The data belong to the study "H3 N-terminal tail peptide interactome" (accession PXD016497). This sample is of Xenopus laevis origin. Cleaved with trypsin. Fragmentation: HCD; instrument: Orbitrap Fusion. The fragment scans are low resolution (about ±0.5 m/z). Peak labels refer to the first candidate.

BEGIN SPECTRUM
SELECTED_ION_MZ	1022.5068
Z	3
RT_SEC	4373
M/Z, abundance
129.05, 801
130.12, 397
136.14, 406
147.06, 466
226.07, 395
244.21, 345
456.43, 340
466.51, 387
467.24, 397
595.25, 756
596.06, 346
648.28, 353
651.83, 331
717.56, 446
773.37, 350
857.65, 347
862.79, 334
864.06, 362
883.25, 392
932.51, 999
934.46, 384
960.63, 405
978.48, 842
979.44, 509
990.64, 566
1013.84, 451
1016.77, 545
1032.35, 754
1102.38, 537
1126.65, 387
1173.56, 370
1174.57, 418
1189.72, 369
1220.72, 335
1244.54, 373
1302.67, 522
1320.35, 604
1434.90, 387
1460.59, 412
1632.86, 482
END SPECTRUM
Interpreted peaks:
129.05  y1-H2O
147.06  y1
226.07  b2
595.25  b12^2
648.28  y5
717.56  b14^2
773.37  y13^2
864.06  y23^3
932.51  y7
978.48  b10
979.44  b10 iso1
1016.77  p-H2O^3
1102.38  y9 or y19^2
1173.56  y10
1302.67  y11
1460.59  b27^2
1632.86  y14
Best match: KPGPPVLSSDPNMLSNEEAGIHFEQMLK, highly likely, 90%
Modified residues: none | Share of listed intensity explained: 49% | Bond coverage: 11 of 27 | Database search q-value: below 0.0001 | Observed mass: 3064.499 Da | Residues whose order the peaks leave open: K1-P2, G3-P5, V6-D10, P11-N12, M13-L14, N16-E17, A19-I21, H22-F23, E24-L27